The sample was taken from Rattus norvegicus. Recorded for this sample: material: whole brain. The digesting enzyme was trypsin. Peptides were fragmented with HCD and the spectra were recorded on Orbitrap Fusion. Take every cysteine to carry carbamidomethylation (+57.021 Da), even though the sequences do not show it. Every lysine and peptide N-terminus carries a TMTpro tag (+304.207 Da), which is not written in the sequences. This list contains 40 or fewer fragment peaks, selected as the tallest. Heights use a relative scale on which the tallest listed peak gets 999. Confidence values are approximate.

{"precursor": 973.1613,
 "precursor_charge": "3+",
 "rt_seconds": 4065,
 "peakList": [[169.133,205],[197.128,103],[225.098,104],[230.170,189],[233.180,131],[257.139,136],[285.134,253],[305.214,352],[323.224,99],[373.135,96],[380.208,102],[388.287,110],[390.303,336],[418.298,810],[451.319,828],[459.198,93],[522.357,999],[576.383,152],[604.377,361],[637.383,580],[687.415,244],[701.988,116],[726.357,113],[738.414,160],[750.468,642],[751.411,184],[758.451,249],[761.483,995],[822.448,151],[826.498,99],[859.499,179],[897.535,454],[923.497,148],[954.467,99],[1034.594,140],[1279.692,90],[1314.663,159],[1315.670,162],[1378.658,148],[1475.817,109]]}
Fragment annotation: int(PV-CO) 169.13 | int(PV) 197.13 | int(SH) 225.10 | int(HF-CO) 257.14 | int(HF) 285.13 | intact tag 305.21 | int(QED) 373.14 | a1 390.30 | b1 418.30 | y1 451.32 | int(SSHF) 459.20 | y2 522.36 | a2 576.38 | b2 604.38 | y3 637.38 | b3-CH4SO 687.42 | y11^2+ 738.41 | y4 750.47 | b3 751.41 | b4-CH4SO 758.45 | b4 822.45 | b5-CH4SO 859.50 | y5 897.54 | b5 923.50 | y6 1034.59 | y9 1279.69 | b9-CH4SO 1378.66 | y11 1475.82
Hits:
#1 LWM(ox)ATM(ox)QEDPVASSHFIDAK (99%)
Modifications: oxidation on M3 and oxidation on M6 | Precursor error: -0.9 ppm | Matched intensity: 78% | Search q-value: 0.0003 | Source protein: Glutathione S-transferase omega-1 (Gsto1, Q9Z339) | Residues: 201-220 | Species: Rattus norvegicus | Neutral mass: 2916.462 Da